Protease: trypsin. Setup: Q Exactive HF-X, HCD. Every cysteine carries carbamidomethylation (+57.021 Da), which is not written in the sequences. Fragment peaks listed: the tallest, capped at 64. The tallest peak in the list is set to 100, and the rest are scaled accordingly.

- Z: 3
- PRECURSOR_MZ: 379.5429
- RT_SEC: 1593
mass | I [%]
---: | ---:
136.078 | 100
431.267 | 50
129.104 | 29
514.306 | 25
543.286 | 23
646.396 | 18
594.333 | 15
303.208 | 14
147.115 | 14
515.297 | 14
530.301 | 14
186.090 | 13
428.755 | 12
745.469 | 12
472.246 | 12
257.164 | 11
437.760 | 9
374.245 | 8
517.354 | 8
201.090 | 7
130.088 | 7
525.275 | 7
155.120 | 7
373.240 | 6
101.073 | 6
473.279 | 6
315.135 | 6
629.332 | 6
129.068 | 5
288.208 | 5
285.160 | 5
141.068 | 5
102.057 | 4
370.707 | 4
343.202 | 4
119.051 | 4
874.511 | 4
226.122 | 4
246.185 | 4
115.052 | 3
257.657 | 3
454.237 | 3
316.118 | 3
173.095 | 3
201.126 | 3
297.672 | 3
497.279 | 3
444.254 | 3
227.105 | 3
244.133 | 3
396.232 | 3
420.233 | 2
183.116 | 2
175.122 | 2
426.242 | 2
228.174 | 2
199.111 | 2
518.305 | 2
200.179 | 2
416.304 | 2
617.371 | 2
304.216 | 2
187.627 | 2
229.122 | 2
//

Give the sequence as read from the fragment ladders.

The 3+ precursor at m/z 379.5429 corresponds to a neutral mass of 1135.607 Da.

Stepping through the y ions from the C-terminus, beginning from water plus a proton (19.018):
y1 147.115: +128.097 = K
y2 246.185: +99.070 = V
y3 303.208: +57.023 = G
y4 374.245: +71.037 = A
y5 431.267: +57.022 = G
y6 594.333: +163.066 = Y
Last y ion to whole peptide (MH+): 542.28 = a gap that this step does not resolve

From a start of one proton (1.007), the b ions read from the N-terminal end:
b2 228.174: +227.167 = a gap that fits K + V (order open)
b3 343.202: +115.028 = D
b4 472.246: +129.044 = E
b5 543.286: +71.040 = A

What the steps support is <gap 227.167>DEAYGAGVK; they leave the rest open.

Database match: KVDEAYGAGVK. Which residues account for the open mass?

227.167 = KV (calculated 227.163)
Peptide mass: 1135.587 Da (calculated).

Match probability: 99%
Annotated peaks: 101.073 = internal-GA-CO; 102.057 = imm(E); 129.068 = internal-GA; 129.104 = y1-H2O; 130.088 = y1-NH3; 136.078 = imm(Y); 147.115 = y1; 173.095 = internal-EA-CO; 186.090 = internal-GAG; 187.627 = y4^2; 200.179 = a2; 201.090 = internal-EA; 228.174 = b2; 246.185 = y2; 285.160 = internal-GAGV; 297.672 = y6^2; 303.208 = y3; 316.118 = internal-DEA; 343.202 = b3; 374.245 = y4; 431.267 = y5; 444.254 = a4; 454.237 = b4-H2O; 472.246 = b4; 525.275 = b5-H2O; 543.286 = b5; 594.333 = y6